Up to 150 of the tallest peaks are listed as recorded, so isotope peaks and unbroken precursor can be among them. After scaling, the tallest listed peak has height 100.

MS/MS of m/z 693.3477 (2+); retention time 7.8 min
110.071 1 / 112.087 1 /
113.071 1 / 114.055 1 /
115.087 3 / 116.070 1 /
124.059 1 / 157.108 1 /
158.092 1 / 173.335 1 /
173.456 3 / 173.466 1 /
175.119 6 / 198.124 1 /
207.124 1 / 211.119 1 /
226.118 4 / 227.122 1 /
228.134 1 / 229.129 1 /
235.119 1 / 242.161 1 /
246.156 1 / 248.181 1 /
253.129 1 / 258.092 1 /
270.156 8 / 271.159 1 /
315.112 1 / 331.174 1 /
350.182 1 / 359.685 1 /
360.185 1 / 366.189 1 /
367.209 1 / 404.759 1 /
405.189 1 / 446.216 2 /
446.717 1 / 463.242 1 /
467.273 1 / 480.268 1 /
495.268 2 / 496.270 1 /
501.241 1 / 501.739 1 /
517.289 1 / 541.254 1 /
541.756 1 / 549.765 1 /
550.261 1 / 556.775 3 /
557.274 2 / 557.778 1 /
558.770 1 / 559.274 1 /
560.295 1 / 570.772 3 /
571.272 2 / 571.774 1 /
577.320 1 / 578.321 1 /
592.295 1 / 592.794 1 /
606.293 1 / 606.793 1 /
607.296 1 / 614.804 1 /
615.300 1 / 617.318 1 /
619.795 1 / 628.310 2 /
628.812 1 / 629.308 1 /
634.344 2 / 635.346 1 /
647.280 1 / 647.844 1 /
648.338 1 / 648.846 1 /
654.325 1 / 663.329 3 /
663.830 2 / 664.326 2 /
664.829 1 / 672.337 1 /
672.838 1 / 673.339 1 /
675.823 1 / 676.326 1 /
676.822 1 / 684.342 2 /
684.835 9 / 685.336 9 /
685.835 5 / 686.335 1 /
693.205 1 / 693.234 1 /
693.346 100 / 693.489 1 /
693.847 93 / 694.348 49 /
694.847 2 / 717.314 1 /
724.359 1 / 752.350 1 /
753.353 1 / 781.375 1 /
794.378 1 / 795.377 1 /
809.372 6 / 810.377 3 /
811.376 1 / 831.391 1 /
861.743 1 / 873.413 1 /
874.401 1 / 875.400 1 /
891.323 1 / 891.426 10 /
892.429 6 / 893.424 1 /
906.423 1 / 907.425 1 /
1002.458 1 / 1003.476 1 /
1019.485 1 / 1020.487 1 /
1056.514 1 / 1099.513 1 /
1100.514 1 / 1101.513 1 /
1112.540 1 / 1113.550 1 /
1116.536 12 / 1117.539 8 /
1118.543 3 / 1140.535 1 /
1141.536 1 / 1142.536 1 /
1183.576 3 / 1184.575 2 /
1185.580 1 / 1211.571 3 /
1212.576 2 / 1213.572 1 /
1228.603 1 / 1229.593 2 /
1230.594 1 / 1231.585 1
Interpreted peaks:
  175.119 y1
  246.156 y2
  480.268 y4
  577.320 y5
  634.344 y6
  794.378 y7
  891.426 y8
  446.216 y8^2
  1019.485 y9
  1116.536 y10
  558.770 y10^2
  114.055 b1
  270.156 b2
  367.209 b3
  495.268 b4
  752.350 b6
  809.372 b7
  405.189 b7^2
  906.423 b8
  1003.476 b9
  1140.535 b10
  570.772 b10^2
  1211.571 b11
  606.293 b11^2
  157.108 y1-H2O
  158.092 y1-NH3
  229.129 y2-NH3
  366.189 y3-NH3
  463.242 y4-NH3
  560.295 y5-NH3
  617.318 y6-NH3
  874.401 y8-NH3
  1002.458 y9-NH3
  1099.513 y10-NH3
  550.261 y10-NH3^2
  628.310 y11-NH3^2
  253.129 b2-NH3
  350.182 b3-NH3
  242.161 a2
  467.273 a4
  724.359 a6
  781.375 a7
  1112.540 a10
  1183.576 a11
  684.342 precursor-H2O^2
  684.835 precursor-NH3^2
  693.346 precursor^2
  198.124 internal PQ-CO
  207.124 internal PH-CO
  226.118 internal PQ
  235.119 internal PH
  258.092 internal PC(+57.02)
  315.112 internal PC(+57.02)G
  110.071 immonium H
  112.087 immonium R-NH3
  227.122 internal PQ+i
  271.159 b2+i
  446.717 y8^2+i
  496.270 b4+i
  559.274 y10^2+i
  571.272 b10^2+i
  571.774 b10^2+2i
  578.321 y5+i
  606.793 b11^2+i
  607.296 b11^2+2i
  628.812 y11-NH3^2+i
  629.308 y11-NH3^2+2i
  635.346 y6+i
  685.336 precursor-NH3^2+i
  685.835 precursor-NH3^2+2i
  686.335 precursor-NH3^2+3i
  693.847 precursor^2+i
  694.348 precursor^2+2i
  694.847 precursor^2+3i
  753.353 b6+i
  795.377 y7+i
  810.377 b7+i
  811.376 b7+2i
  875.400 y8-NH3+i
  892.429 y8+i
  907.425 b8+i
  1020.487 y9+i
  1100.514 y10-NH3+i
  1101.513 y10-NH3+2i
  1113.550 a10+i
  1117.539 y10+i
  1118.543 y10+2i
  1141.536 b10+i
  1142.536 b10+2i
  1184.575 a11+i
  1185.580 a11+2i
  1212.576 b11+i
  1213.572 b11+2i
Leading candidate: (+42.01)-ARPQPC(+57.02)GPPHAR
Chance of being right: 99%
Other possibilities: none found
Calculated monoisotopic mass: 1384.6782 Da
Matched intensity: 90%
Bonds covered: 11 of 11
Protein match: Probable inactive peptidyl-prolyl cis-trans isomerase-like 6 (PPIL6, Q8IXY8)
Neutral mass: 1384.681 Da
Order not shown by the fragments: none

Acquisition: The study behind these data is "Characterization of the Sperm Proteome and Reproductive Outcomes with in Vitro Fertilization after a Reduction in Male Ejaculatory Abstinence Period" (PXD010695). Biological source: Homo sapiens. Conditions of this sample: material: sperm from semen; clinical group: normal. Protein digestion was performed with trypsin. Measured on Orbitrap Fusion (HCD).